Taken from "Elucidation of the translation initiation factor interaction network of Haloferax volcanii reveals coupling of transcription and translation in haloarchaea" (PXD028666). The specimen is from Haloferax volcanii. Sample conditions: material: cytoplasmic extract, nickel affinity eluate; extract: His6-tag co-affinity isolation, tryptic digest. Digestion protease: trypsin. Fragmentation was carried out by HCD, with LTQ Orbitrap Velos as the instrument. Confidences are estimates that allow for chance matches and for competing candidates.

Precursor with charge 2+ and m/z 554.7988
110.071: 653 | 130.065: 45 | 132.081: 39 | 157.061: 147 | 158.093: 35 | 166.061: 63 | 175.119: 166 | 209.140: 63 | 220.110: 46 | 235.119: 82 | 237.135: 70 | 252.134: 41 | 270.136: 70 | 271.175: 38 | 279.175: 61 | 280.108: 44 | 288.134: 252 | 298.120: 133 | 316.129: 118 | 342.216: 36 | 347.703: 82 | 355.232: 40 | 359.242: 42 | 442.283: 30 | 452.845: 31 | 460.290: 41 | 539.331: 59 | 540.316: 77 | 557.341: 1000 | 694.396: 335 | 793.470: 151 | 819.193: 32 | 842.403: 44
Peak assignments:
  175.119 y1
  359.242 y3
  460.290 y4
  557.341 y5
  279.175 y5++
  694.396 y6
  347.703 y6++
  793.470 y7
  316.129 b2
  158.093 y1-NH3
  271.175 y2-NH3
  342.216 y3-NH3
  442.283 y4-H2O
  539.331 y5-H2O
  540.316 y5-NH3
  298.120 b2-H2O
  288.134 a2
  209.140 internal VH-CO
  235.119 internal HP
  237.135 internal VH
  110.071 Imm-H
Likeliest peptide: EWVHPTAIR (confidence 99%)
Modifications: none
Molecular formula: C51H77N15O13
Explained intensity: 85%
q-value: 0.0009
Specificity: one end was not made by the enzyme
Stretches of unproven order: E1-W2, A7-I8